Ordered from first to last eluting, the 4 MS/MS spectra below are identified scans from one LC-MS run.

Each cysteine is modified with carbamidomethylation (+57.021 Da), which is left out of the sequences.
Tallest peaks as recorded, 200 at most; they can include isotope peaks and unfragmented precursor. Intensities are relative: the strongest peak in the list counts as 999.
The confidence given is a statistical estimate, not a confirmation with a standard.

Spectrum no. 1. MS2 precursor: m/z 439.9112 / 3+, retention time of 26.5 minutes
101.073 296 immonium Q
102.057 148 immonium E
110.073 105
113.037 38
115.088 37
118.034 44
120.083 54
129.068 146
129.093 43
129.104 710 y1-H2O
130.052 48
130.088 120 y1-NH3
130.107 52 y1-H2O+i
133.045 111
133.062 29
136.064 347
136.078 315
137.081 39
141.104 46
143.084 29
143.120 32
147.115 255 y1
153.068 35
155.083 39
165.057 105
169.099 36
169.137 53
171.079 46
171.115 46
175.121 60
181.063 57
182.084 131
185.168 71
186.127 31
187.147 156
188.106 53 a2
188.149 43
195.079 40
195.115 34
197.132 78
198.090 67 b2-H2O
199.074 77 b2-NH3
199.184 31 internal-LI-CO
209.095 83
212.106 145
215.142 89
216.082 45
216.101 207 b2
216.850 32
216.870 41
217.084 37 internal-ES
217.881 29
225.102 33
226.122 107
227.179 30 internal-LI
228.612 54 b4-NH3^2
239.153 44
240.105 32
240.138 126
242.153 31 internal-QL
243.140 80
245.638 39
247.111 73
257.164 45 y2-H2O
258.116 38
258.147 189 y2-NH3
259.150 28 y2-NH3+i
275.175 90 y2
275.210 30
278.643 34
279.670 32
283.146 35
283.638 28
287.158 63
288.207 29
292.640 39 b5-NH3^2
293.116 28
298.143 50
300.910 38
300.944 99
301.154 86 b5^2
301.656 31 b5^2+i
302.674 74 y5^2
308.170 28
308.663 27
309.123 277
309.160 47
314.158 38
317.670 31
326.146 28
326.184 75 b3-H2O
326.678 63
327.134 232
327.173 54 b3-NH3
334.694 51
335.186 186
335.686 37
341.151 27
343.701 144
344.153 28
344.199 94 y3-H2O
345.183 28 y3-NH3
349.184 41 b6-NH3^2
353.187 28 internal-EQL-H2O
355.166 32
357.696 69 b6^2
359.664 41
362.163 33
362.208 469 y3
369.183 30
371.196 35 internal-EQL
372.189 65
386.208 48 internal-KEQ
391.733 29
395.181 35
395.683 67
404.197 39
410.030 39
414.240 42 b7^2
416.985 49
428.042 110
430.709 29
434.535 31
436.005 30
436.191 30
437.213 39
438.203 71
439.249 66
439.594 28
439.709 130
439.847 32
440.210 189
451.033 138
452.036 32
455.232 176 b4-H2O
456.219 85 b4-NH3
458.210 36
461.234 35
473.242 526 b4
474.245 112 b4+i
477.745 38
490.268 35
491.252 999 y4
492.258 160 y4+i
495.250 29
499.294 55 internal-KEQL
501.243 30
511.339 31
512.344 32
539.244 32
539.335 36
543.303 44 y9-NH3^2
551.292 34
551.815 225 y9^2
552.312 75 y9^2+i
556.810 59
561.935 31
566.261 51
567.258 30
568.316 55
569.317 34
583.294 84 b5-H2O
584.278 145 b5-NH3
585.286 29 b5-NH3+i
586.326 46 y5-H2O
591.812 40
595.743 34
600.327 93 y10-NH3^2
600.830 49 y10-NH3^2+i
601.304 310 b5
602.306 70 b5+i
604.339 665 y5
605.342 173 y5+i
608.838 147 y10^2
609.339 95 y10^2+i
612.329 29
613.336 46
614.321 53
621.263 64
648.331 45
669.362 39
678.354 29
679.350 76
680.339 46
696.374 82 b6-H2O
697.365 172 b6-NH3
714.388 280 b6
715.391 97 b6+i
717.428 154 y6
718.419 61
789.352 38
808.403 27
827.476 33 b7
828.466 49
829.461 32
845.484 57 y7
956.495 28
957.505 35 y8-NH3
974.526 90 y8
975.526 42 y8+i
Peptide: TNKEQLIESQK [very strong, 99%]
Error: +13.8 ppm | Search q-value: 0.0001 | Order not fixed by the main ion series: none

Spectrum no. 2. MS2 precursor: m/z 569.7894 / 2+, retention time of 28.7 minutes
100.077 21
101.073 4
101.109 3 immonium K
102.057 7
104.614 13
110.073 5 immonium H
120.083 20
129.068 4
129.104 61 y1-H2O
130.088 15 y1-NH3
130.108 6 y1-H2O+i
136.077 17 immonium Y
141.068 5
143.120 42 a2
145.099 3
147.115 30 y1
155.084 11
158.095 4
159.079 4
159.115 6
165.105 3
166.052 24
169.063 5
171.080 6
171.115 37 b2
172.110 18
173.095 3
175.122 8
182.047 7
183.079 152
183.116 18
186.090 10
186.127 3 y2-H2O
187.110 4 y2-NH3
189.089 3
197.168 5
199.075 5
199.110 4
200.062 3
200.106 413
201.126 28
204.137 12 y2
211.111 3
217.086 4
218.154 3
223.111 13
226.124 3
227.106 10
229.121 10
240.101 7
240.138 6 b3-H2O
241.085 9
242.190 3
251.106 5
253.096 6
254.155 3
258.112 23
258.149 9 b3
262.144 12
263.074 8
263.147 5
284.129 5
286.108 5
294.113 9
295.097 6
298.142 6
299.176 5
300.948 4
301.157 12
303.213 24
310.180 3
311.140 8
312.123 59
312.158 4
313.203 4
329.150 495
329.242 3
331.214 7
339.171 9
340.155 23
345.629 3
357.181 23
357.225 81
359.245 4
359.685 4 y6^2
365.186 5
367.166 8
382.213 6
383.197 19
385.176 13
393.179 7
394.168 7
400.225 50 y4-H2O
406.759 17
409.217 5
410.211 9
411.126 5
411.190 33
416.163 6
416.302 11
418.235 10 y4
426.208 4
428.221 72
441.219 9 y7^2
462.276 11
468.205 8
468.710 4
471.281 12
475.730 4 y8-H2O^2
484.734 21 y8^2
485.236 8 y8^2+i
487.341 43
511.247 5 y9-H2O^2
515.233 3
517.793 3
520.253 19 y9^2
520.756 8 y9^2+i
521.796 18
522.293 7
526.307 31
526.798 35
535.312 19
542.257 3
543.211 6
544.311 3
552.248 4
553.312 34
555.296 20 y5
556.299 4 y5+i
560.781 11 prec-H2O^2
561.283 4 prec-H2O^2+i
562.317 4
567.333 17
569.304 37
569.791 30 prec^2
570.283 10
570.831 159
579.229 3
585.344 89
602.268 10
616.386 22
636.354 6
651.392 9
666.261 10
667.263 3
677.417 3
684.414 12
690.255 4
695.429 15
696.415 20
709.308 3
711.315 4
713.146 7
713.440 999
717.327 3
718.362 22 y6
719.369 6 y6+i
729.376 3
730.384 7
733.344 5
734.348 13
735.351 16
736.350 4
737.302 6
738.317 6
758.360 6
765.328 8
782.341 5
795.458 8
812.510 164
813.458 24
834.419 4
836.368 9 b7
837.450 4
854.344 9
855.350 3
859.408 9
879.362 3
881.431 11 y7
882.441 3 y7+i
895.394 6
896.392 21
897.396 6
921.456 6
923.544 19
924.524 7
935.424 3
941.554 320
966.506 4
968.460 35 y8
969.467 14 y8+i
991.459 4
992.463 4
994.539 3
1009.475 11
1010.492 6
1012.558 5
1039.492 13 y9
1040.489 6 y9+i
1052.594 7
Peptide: VASYYHDVGK [strong, 90%]
Error: +16.5 ppm | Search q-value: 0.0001 | Order not fixed by the main ion series: none

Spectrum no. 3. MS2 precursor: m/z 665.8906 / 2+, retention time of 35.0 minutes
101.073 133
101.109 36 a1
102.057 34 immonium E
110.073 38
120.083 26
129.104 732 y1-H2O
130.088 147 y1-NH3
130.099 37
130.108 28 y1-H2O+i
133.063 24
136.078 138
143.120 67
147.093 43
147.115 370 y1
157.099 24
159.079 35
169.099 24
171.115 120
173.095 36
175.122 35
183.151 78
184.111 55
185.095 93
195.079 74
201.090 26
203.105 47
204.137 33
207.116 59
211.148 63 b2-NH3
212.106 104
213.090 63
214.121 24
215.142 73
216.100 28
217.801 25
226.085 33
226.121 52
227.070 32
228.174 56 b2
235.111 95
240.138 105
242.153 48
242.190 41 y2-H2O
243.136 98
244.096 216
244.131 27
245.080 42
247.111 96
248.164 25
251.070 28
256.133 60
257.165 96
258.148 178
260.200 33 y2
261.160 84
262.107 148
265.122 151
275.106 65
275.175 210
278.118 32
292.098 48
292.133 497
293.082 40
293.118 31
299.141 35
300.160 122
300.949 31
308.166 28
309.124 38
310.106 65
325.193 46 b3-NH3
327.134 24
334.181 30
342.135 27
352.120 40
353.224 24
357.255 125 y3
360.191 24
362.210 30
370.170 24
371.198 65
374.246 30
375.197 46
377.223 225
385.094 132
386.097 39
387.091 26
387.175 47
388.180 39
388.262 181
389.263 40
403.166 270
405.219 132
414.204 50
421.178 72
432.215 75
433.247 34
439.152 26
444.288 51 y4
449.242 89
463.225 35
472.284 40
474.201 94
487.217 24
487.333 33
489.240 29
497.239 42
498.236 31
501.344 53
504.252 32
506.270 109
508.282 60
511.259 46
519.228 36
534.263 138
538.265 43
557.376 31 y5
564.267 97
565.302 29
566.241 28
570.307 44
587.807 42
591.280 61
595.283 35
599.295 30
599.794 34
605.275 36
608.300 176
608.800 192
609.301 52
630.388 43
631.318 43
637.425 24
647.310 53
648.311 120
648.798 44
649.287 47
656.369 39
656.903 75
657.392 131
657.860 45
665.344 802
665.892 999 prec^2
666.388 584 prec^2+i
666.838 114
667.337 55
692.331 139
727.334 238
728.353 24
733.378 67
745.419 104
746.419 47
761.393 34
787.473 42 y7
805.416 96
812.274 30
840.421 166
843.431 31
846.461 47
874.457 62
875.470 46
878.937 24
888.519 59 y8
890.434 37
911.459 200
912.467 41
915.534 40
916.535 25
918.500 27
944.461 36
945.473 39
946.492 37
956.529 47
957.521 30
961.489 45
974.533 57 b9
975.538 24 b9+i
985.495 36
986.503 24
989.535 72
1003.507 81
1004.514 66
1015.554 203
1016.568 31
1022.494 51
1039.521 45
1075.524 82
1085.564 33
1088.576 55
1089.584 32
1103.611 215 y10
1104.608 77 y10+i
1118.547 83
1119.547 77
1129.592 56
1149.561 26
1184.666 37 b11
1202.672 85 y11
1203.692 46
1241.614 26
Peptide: KVNTTTELSPIK [strong, 90%]
Error: +12.2 ppm | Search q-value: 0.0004 | Order not fixed by the main ion series: N3-T4, T6-E7
Probable second peptide in the scan: EYQALYDSSQK (2+, m/z 666.32): y2 275.175 | b2 293.118 | y3 362.210 | b3 421.178 | y4 449.242 | y5 564.267 | y6 727.334 | y7 840.421 | y8 911.459 | y9 1039.521

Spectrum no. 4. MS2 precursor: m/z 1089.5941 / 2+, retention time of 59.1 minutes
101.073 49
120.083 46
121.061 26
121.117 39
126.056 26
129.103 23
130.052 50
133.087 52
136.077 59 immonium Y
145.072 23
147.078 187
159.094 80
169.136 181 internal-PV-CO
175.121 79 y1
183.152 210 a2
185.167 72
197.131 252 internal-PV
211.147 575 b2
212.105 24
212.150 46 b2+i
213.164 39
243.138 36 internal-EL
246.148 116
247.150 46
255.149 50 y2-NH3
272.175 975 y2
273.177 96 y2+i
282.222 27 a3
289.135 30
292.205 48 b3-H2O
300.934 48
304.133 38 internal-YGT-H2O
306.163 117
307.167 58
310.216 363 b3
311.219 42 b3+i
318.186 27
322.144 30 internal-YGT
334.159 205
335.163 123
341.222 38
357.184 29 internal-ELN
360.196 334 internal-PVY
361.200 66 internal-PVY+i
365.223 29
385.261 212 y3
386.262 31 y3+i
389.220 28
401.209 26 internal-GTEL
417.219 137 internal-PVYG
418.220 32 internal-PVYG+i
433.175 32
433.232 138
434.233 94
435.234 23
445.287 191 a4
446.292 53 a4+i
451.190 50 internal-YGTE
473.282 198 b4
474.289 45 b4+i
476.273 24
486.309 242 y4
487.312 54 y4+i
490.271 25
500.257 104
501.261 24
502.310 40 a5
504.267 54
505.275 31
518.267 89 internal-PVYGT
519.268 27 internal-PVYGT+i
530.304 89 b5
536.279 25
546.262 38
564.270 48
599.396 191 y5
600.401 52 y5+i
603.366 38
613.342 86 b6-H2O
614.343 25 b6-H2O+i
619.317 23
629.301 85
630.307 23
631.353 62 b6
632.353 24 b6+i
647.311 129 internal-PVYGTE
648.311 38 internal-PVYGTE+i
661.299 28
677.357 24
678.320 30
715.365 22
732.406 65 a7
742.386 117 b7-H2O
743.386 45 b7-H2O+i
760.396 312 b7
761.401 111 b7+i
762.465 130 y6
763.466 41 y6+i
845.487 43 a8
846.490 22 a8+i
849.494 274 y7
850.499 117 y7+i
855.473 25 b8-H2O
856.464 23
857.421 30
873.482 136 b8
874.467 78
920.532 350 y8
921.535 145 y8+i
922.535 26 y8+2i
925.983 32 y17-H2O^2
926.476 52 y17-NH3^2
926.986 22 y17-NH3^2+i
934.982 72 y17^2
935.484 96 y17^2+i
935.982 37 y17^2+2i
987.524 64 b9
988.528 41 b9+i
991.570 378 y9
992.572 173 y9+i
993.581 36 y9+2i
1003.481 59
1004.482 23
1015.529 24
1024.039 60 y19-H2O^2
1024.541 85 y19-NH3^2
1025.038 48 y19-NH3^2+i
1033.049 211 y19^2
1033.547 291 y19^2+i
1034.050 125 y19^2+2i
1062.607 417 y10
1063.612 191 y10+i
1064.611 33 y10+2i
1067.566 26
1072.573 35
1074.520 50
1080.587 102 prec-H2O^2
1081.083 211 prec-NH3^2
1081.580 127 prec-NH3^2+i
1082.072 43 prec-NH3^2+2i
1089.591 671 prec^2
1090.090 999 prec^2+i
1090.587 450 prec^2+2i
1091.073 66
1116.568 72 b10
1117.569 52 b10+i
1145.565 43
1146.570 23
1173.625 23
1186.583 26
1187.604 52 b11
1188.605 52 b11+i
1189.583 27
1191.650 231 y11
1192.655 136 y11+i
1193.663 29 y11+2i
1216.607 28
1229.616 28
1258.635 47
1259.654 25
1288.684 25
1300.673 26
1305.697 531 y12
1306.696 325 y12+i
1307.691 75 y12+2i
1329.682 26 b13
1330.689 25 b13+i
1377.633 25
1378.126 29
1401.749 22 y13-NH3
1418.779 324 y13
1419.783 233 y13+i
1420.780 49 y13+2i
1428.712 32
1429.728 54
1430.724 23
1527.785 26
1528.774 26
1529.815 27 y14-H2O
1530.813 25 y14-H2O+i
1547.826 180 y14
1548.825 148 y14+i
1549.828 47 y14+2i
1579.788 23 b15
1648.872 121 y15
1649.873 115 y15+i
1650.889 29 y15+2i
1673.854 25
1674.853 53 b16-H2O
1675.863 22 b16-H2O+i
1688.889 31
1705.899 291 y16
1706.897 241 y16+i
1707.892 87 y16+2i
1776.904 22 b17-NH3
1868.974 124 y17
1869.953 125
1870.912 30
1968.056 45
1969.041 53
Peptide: IPVYGTELNEAAASYLTIPR [very strong, 99%]
Error: +16.9 ppm | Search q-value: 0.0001 | Order not fixed by the main ion series: none

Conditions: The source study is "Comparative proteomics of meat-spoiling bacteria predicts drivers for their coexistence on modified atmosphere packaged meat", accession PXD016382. Sample details: material: bacterial cells; medium: meat simulation medium; time: exponential growth phase. Peptides were generated by digestion with trypsin. MS instrument: Q Exactive HF-X | fragmentation: HCD.